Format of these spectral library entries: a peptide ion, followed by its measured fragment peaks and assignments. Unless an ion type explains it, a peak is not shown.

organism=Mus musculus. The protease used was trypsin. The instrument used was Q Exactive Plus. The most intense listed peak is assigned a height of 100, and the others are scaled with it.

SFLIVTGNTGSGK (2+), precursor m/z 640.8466
{120.0806, 100} [imm F] {235.1069, 90} [b_2+] {207.1127, 53} [a_2+] {933.5002, 46} [b_9+] {348.1911, 40} [b_3+] {129.1020, 32} [y_1-H2O+] {1046.5743, 27} [y_11+] {147.1122, 22} [y_1+] {832.4524, 22} [b_8+] {718.4128, 17} [b_7+]
{130.0860, 10} [y_1-NH3+]
Confidence: very strong